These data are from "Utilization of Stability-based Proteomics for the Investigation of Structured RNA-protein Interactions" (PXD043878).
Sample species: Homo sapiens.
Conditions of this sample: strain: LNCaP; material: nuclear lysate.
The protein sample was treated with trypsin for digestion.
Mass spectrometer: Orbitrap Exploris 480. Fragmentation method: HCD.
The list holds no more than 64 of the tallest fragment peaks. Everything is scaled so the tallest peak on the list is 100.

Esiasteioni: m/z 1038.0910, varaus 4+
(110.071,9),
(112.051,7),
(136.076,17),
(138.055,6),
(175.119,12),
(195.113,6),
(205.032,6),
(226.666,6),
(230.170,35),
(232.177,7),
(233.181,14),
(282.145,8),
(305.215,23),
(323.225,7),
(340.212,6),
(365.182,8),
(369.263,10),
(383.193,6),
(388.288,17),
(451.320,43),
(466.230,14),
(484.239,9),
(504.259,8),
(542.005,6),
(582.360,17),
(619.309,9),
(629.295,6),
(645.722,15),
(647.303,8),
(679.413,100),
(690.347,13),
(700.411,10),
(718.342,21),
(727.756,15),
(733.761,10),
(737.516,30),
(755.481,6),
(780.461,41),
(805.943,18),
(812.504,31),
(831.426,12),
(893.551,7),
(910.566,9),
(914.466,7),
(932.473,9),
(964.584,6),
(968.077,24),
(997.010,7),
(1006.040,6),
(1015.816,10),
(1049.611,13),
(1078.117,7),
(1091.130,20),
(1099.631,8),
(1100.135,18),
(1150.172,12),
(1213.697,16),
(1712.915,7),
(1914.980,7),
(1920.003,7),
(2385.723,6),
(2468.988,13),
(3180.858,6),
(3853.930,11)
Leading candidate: [TMTpro]-K[TMTpro]PK[TMTpro]NENPVDYTVQIPPSTTYAITPMK[TMTpro] (confident)
Modifications: a TMTpro tag on the N-terminus, a TMTpro tag on K1, a TMTpro tag on K3 and a TMTpro tag on K26; Formula: C164[13C]28H310N36[15N]8O53S; Monoisotopic mass: 4148.3338 Da; Error: +0.3 ppm; Intensity explained: 59%; Cleavages seen: 15 of 25; Residues the ladder does not order: P2-E5, P7-V8, V12-Q13, P15-Y20
Peak identities:
(110.071,9) [none],
(112.051,7) [none],
(136.076,17) [Y immonium],
(138.055,6) [none],
(175.119,12) [none],
(195.113,6) [internal PP],
(205.032,6) [none],
(226.666,6) [none],
(230.170,35) [none],
(232.177,7) [none],
(233.181,14) [none],
(282.145,8) [internal PPS],
(305.215,23) [cleaved tag],
(323.225,7) [none],
(340.212,6) [y3 2+],
(365.182,8) [none],
(369.263,10) [b1 2+],
(383.193,6) [internal PPST],
(388.288,17) [none],
(451.320,43) [y1],
(466.230,14) [none],
(484.239,9) [internal PPSTT],
(504.259,8) [none],
(542.005,6) [b6 3+],
(582.360,17) [y2],
(619.309,9) [none],
(629.295,6) [none],
(645.722,15) [b9 3+],
(647.303,8) [internal PPSTTY],
(679.413,100) [y3],
(690.347,13) [none],
(700.411,10) [none],
(718.342,21) [none],
(727.756,15) [none],
(733.761,10) [b11 3+],
(737.516,30) [b1],
(755.481,6) [b5 2+],
(780.461,41) [y4],
(805.943,18) [y12 2+],
(812.504,31) [b6 2+],
(831.426,12) [none],
(893.551,7) [y5],
(910.566,9) [b8 2+],
(914.466,7) [none],
(932.473,9) [none],
(964.584,6) [y6],
(968.077,24) [b9 2+],
(997.010,7) [none],
(1006.040,6) [none],
(1015.816,10) [none],
(1049.611,13) [b10 2+],
(1078.117,7) [none],
(1091.130,20) [b11-H2O 2+],
(1099.631,8) [none],
(1100.135,18) [b11 2+],
(1150.172,12) [none],
(1213.697,16) [b13 2+],
(1712.915,7) [none],
(1914.980,7) [none],
(1920.003,7) [none],
(2385.723,6) [none],
(2468.988,13) [none],
(3180.858,6) [none],
(3853.930,11) [none]